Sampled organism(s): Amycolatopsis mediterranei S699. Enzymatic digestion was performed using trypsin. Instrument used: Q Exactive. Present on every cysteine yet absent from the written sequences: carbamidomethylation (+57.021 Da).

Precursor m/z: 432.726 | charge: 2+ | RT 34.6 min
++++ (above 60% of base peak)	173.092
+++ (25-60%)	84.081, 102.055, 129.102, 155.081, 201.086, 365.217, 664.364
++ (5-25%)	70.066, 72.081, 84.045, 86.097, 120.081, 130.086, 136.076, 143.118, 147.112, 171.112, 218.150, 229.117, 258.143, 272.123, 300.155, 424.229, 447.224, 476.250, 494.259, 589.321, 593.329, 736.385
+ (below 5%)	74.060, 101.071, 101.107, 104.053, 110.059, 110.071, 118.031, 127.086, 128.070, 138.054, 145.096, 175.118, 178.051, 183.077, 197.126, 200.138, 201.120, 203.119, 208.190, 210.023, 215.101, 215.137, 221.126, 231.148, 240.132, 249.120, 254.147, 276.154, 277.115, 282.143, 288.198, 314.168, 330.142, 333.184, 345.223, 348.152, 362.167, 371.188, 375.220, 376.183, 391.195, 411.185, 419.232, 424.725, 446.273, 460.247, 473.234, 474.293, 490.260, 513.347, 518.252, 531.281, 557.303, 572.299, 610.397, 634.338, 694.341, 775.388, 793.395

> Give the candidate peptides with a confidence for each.
AEAVEFAK
Match confidence: confident, 99%

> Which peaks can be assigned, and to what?
y1	147.11
y2	218.15
y3	365.22
y4	494.26
y5	593.33
y6	664.36
b2	201.09
b3	272.12
b4	371.19
y1-H2O	129.10
y1-NH3	130.09
y2-H2O	200.14
y4-H2O	476.25
b2-H2O	183.08
a2	173.09
int(AV-CO)	143.12
int(AV)	171.11
int(VE)	229.12
int(EF-CO)	249.12
int(EF)	277.12
int(EAV-H2O)	282.14
int(EAV)	300.16
int(EFA-H2O)	330.14
int(EFA)	348.15
int(VEF)	376.18
int(AVEF)	447.22
imm(V)	72.08
imm(E-H2O)	84.05
imm(K-NH3)	84.08
imm(K)	101.11
imm(E)	102.06
imm(F)	120.08